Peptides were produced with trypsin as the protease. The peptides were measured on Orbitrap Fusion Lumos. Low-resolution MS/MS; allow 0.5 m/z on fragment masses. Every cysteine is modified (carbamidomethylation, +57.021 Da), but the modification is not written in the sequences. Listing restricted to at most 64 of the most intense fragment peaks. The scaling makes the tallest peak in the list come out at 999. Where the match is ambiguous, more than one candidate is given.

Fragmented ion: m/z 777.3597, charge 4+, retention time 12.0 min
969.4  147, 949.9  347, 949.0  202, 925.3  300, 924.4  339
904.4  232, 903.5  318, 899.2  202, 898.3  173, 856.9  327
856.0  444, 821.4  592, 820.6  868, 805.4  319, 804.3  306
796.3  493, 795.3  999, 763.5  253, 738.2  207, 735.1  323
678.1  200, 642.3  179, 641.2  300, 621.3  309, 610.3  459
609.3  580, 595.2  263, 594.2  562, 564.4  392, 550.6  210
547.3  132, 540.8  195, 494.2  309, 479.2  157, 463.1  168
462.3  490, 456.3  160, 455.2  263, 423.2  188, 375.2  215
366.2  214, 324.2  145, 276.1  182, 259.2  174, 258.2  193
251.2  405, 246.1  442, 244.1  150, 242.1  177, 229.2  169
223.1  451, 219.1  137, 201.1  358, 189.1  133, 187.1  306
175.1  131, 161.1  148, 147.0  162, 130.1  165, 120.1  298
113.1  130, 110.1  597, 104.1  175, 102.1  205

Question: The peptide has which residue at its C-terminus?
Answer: Lysine (K).

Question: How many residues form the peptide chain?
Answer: It contains 28 residues.

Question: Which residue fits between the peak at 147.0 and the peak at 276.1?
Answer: The spacing comes out at 129.1. That corresponds to glutamate (E), residue mass 129.0.

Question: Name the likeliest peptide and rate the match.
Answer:
1. HIDIDPNNAHILDGNAADLQAECDAFEK [secure, 99%]

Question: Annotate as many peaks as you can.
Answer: b15^2 820.6, immonium H 110.1, y5 609.3, b5 594.2, a2 223.1, b16^2 856.0, b2 251.2, b10^2 564.4, b13^2 735.1, b7 805.4, y4 494.2, immonium F 120.1, b5+i 595.2, b14^2 763.5, b3 366.2, b18^2 949.0, y3 423.2, y2 276.1, y7 898.3, y1 147.0, b4 479.2, y8 969.4

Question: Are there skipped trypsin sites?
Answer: Zero.

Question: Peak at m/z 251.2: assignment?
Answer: m/z 251.2 is identified as b2, representing the first 2 residues (HI), charge 1+.

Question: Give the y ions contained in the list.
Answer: y1, y2, y3, y4, y5, y7 and y8.